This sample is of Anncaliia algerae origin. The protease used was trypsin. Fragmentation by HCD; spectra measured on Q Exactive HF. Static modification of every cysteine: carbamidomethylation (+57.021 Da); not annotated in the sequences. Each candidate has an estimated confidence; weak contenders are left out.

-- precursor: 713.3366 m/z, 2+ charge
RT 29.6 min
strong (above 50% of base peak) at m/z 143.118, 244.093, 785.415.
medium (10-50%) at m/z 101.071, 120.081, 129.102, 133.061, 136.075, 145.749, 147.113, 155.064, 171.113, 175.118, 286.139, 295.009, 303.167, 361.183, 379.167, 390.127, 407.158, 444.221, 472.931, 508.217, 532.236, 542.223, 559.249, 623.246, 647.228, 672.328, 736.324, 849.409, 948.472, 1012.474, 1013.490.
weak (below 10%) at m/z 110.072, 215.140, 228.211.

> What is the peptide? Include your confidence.
GIDQYLIDM(ox)GER, high, 99%

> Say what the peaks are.
101.071 [imm. Q] | 136.075 [imm. Y] | 143.118 [a2] | 171.113 [b2] | 175.118 [y1] | 244.093 [internal DQ] | 286.139 [b3] | 361.183 [y3] | 407.158 [internal DQY] | 444.221 [y4-CH4SO] | 508.217 [y4] | 559.249 [b5-H2O] | 623.246 [y5] | 672.328 [b6-H2O] | 736.324 [y6] | 785.415 [b7-H2O] | 849.409 [y7] | 948.472 [y8-CH4SO] | 1012.474 [y8]

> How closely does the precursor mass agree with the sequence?
Expected m/z 713.3376; deviation -1.4 ppm.